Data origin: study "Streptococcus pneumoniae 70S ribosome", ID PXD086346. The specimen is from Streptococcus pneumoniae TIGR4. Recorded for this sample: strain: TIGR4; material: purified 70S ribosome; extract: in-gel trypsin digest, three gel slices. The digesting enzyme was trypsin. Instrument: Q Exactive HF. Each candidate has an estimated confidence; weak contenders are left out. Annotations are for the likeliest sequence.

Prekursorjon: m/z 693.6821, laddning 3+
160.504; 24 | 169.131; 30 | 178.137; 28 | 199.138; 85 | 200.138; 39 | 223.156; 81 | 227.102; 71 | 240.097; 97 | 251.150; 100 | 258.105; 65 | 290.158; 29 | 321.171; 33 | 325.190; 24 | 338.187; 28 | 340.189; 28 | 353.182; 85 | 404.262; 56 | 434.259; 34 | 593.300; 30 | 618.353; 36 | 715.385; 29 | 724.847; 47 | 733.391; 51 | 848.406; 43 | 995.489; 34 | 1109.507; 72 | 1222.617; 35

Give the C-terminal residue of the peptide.
Arginine, symbol R.

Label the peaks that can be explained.
404.262: y3, 618.353: y5, 733.391: y6, 848.406: y7, 995.489: y8, 1109.507: y9, 1222.617: y10, 724.847: y12(2+), 258.105: b2, 715.385: y6-H2O, 240.097: b2-H2O, 353.182: b3-H2O, 227.102: internal-PE

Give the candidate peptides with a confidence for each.
EQLIFPEINFDDVDKTR (confidence 99%)

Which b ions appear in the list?
b2.

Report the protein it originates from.
Large ribosomal subunit protein uL5 (rplE, Q97SV1), residues 135 to 151.

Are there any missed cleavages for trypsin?
n = 1; after K15.

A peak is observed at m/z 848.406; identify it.
The peak at m/z 848.406 comes from y7, that is, the last 7 residues (DDVDKTR), charge 1+.